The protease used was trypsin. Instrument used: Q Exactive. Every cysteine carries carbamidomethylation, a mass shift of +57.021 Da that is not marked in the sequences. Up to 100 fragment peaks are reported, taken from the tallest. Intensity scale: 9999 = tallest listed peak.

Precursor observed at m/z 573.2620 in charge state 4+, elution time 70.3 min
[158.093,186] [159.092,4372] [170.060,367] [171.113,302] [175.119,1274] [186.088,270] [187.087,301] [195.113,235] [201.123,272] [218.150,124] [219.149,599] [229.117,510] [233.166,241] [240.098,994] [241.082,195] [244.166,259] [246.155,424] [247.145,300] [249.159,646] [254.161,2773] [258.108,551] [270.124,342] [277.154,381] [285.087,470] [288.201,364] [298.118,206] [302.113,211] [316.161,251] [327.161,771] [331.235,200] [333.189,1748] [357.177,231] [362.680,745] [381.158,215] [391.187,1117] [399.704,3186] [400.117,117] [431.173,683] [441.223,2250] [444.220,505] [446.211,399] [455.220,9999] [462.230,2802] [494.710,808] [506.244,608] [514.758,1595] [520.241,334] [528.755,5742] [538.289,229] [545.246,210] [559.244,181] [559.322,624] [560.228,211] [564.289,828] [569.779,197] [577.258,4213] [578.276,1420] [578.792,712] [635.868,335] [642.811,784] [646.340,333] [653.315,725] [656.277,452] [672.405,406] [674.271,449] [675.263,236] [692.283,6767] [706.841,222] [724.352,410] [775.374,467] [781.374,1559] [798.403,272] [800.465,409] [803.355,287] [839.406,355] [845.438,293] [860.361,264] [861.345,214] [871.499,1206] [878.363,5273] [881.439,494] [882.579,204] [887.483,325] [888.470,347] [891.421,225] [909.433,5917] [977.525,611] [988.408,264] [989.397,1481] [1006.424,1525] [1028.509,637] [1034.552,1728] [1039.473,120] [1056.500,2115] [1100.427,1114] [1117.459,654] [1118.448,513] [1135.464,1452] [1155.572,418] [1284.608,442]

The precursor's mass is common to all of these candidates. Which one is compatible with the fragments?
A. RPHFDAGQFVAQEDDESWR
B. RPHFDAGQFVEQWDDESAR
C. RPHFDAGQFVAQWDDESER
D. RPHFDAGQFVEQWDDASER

B

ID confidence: confident
Peak assignments: y1 = 175.119, y2 = 246.155, y3 = 333.189, y4 = 462.230, y5 = 577.258, y6 = 692.283, y7 = 878.363, y8 = 1006.424, y9 = 1135.464, b2 = 254.161, b4 = 538.289, b5 = 653.315, b5 2+ = 327.161, b6 = 724.352, b6 2+ = 362.680, b7 = 781.374, b7 2+ = 391.187, b8 = 909.433, b8 2+ = 455.220, b9 = 1056.500, b9 2+ = 528.755, b10 = 1155.572, b11 = 1284.608, b11 2+ = 642.811, b12 2+ = 706.841, y1-NH3 = 158.093, y3-NH3 = 316.161, y4-H2O = 444.220, y5-H2O = 559.244, y5-NH3 = 560.228, y6-H2O = 674.271, y6-NH3 = 675.263, y7-H2O = 860.361, y7-NH3 = 861.345, y7-NH3 2+ = 431.173, y8-H2O = 988.408, y8-NH3 = 989.397, y8-H2O 2+ = 494.710, y9-H2O = 1117.459, y9-NH3 = 1118.448, b8-H2O = 891.421, b8-H2O 2+ = 446.211, b9-NH3 = 1039.473, b9-NH3 2+ = 520.241, b10-NH3 2+ = 569.779, a8 = 881.439, a9 = 1028.509, int. GQ = 186.088, int. VE-CO = 201.123, int. FV-CO = 219.149, int. VE = 229.117, int. EQ-H2O = 240.098, int. FV = 247.145, int. EQ = 258.108, int. WD = 302.113, int. VEQ = 357.177, imm. W = 159.092